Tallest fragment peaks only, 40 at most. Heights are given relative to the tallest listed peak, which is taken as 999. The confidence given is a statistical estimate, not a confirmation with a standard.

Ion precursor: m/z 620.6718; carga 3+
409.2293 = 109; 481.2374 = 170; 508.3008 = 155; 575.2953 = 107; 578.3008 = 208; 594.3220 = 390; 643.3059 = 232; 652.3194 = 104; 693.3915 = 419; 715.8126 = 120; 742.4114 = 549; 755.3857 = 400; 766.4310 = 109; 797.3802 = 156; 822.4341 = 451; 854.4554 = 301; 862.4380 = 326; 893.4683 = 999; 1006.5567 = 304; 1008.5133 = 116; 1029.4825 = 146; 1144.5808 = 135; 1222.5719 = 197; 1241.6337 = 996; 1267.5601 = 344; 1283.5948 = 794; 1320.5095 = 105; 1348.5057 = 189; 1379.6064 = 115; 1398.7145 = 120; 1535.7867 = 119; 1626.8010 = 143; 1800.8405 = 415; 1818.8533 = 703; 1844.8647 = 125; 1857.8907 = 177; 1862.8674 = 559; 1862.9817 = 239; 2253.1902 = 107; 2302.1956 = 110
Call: QIQELVE(-18.01)AIVLPM(+15.99)NHK
Conf.: 0.30
Other candidates: another sequence or form [0.70]
What each peak is: 755.3857 y6 | 854.4554 y7 | 822.4341 b7 | 893.4683 b8 | 1006.5567 b9 | 578.3008 y5-64 | 481.2374 b4-18 | 594.3220 b5-18 | 693.3915 b6-18

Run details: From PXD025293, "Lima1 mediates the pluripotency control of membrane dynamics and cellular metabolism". organism=Mus musculus. Proteolysis: trypsin. Mass spectrometer used: timsTOF Pro. Processing: isotope clusters collapsed and converted to charge 1; other peaks left as measured.